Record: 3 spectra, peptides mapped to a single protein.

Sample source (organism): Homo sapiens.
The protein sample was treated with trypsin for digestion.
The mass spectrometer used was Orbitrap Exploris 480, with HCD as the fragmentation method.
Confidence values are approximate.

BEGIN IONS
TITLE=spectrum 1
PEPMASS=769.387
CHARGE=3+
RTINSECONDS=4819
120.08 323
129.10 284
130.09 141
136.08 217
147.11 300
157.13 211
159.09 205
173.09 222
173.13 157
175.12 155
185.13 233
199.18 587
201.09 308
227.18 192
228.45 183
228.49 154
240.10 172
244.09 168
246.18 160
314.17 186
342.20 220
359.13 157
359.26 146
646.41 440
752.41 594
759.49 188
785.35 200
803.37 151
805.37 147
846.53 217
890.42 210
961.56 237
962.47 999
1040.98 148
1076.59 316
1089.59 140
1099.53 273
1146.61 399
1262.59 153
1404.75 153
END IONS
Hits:
#1 LAEMEQTVAEQDDSLSSLLVK, 99%
Peaks accounted for:
129.10  y1-H2O
130.09  y1-NH3
147.11  y1
157.13  a2
185.13  b2
246.18  y2
314.17  b3
359.26  y3
646.41  y6
752.41  y14++
759.49  y7
785.35  b7-H2O
803.37  b7
846.53  y8
961.56  y9
1076.59  y10
1404.75  y13

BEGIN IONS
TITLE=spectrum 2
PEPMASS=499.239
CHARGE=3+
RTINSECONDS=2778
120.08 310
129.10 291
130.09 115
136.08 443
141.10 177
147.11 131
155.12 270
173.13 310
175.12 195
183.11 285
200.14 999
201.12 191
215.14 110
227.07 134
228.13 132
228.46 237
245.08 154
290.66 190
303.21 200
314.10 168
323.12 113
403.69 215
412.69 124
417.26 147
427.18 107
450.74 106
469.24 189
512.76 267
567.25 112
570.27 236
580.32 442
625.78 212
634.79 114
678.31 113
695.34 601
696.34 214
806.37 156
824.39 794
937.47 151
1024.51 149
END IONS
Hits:
#1 NLEDSLEDYNRK, 99%
Peaks accounted for:
129.10  y1-H2O
130.09  y1-NH3
136.08  imm. Y
147.11  y1
173.13  internal SL-CO
183.11  internal SL-H2O
200.14  a2
201.12  internal SL
227.07  internal ED-H2O
228.13  b2
245.08  internal ED
290.66  y4++
303.21  y2
403.69  y6-H2O++
412.69  y6++
417.26  y3
469.24  y7++
512.76  y8++
570.27  y9++
580.32  y4
625.78  y10-H2O++
634.79  y10++
695.34  y5
806.37  y6-H2O
824.39  y6
937.47  y7
1024.51  y8

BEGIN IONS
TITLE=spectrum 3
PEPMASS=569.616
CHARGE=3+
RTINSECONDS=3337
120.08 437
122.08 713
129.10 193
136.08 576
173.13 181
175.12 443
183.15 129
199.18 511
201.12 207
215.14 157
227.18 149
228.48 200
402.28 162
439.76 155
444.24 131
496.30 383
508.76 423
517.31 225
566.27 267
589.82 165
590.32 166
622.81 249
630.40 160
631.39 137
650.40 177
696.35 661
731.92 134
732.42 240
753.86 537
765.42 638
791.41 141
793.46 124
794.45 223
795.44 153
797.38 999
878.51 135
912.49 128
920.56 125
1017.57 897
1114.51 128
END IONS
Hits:
#1 ISDFLDENEALRER, 99%
Peaks accounted for:
120.08  imm. F
173.13  a2
175.12  y1
201.12  b2
444.24  y7++
508.76  y8++
566.27  y9++
622.81  y10++
696.35  y11++
753.86  y12++
797.38  y13++
1114.51  y9-NH3

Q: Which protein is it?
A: Centrosomal protein of 290 kDa (CEP290, O15078).